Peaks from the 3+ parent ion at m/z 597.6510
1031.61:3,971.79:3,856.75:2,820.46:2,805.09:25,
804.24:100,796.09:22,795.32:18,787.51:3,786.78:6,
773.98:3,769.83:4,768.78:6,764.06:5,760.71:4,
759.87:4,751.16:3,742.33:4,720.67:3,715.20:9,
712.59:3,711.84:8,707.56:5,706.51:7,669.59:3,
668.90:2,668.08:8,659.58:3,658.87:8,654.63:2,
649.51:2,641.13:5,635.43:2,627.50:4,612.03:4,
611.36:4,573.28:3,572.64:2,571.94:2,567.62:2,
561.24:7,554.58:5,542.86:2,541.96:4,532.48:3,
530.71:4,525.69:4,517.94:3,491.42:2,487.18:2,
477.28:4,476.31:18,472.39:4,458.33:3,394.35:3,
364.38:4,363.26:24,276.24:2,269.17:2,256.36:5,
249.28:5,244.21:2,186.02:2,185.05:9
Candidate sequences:
1. AIANSLKSWNETLSTR: confident, 99%
Mods: none
Molecular formula: C77H127N23O26
Calculated mass: 1789.9323 Da
Precursor error: -0.6 ppm
Intensity explained: 50%
Cleavages seen: 9 of 15
Neutral mass: 1789.931 Da
Order not fixed by the main ion series: A1-I2, K7-W9, N10-T12, T15-R16
Labelled peaks: y14^2+ 804.24, y3 363.26, y4 476.31, y14-18^2+ or y14-17^2+ 795.32, b2 185.05, b13^2+ 715.20, y12^2+ 711.84, y11^2+ 668.08, b3 256.36, y10^2+ 611.36, y4 iso1 477.28, y3 iso1 364.38, y4-18 458.33, y7 820.46, y2 276.24

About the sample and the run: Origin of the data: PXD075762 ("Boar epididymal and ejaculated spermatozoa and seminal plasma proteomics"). In terms of species, the sample is from Sus scrofa domesticus. The sample: strain: Pietrain; material: epididymal spermatozoa; health: mature fertile; fraction: gel band 17; extract: SDS extraction, SDS-PAGE in-gel tryptic digest. The digesting enzyme was trypsin. Acquisition: CID on LTQ Orbitrap Velos. Fragment tolerance: 0.5 m/z.